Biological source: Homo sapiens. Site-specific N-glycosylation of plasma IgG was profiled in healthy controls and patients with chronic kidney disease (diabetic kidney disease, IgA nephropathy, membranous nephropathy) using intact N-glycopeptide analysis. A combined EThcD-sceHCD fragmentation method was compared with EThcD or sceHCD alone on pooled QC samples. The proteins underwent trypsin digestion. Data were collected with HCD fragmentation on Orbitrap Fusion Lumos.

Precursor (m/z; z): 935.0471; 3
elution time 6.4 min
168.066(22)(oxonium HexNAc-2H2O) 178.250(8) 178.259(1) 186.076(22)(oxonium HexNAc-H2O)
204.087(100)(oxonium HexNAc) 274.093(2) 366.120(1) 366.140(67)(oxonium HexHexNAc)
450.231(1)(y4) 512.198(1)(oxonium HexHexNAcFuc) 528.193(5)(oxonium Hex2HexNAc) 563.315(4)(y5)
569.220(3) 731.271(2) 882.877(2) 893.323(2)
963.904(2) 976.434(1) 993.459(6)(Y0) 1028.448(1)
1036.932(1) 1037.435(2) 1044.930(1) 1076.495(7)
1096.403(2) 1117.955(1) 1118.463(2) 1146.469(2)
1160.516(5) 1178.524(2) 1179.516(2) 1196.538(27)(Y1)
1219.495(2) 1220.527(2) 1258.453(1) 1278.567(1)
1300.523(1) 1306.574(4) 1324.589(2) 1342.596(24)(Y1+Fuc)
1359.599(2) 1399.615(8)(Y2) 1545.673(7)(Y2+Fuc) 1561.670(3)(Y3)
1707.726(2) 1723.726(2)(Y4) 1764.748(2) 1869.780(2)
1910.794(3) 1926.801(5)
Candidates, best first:
1. N[+1809.6661]NSDISSTR | probable
Modified residues: an N-glycan of composition HexNAc5Hex4Fuc1 on N1; Precursor error: +0.4 ppm; Intensity explained: 78%; Bond coverage: 2 of 8; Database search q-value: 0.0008; Protein match: Immunoglobulin heavy constant mu (IGHM, P01871); Position in protein: 46-54; Measured neutral mass: 2802.119 Da; Residues whose order the peaks leave open: N1-D4, S6-R9